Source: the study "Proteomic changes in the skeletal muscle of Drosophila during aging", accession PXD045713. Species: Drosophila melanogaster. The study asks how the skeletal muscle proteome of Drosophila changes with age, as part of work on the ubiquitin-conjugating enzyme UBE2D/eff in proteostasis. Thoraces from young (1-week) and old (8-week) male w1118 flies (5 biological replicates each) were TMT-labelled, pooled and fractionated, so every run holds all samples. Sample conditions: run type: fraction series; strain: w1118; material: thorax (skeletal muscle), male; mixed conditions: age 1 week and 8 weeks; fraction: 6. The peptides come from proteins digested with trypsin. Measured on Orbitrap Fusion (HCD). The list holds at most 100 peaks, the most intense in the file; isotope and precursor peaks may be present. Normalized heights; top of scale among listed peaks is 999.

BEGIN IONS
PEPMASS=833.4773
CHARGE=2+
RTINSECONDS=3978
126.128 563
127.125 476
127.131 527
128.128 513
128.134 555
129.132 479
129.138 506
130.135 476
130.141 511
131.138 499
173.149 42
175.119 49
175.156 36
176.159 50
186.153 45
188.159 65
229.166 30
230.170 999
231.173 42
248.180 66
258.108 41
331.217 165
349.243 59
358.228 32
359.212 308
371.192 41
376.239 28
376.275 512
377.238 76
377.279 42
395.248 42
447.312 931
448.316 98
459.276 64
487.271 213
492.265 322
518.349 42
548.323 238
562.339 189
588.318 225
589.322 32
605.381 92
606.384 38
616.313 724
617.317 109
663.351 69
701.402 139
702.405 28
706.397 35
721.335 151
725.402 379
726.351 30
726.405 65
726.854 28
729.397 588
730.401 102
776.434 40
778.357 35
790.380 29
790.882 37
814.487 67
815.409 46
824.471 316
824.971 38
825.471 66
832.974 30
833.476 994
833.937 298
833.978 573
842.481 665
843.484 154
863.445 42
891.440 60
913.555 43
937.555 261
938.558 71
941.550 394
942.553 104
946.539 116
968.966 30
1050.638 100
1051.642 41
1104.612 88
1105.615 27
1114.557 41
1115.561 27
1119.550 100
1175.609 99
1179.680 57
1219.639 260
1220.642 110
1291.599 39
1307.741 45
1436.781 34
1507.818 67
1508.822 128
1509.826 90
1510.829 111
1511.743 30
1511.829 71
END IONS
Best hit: [+229.1629]-EQEILVYDAK[+229.1629]
Match probability: 99%
PTMs: a TMT 6/10/11-plex tag on the N-terminus and a TMT 6/10/11-plex tag on K10
Formula: C70[13C]8H126N14[15N]2O23
Calculated monoisotopic mass: 1664.9391 Da
Precursor error: +0.6 ppm
Share of listed intensity explained: 82%
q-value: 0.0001
From protein: Protein hook (hook, Q24185)
Taxon: Drosophila melanogaster
Interpreted peaks: reporter = 126.13, reporter = 127.13, reporter = 127.13, reporter = 128.13, reporter = 128.13, reporter = 129.13, reporter = 129.14, reporter = 130.14, reporter = 130.14, reporter = 131.14, cleaved tag = 230.17, cleaved tag isotope = 231.17, internal QE = 258.11, a1 = 331.22, b1 = 359.21, internal QEI = 371.19, y1 = 376.28, y1 isotope = 377.28, y2 = 447.31, y2 isotope = 448.32, a2 = 459.28, b2 = 487.27, y3 = 562.34, a3 = 588.32, a3 isotope = 589.32, b3 = 616.31, b3 isotope = 617.32, a4 = 701.40, a4 isotope = 702.41, y4 = 725.40, y4 isotope = 726.41, b4 = 729.40, b4 isotope = 730.40, a5 = 814.49, y5 = 824.47, y5 isotope = 825.47, parent++ = 833.48, parent++ isotope = 833.98, b5 = 842.48, b5 isotope = 843.48, a6 = 913.56, y6 = 937.56, y6 isotope = 938.56, b6 = 941.55, b6 isotope = 942.55, y7 = 1050.64, y7 isotope = 1051.64, b7 = 1104.61, b7 isotope = 1105.62, y8 = 1179.68, b8 = 1219.64, b8 isotope = 1220.64, y9 = 1307.74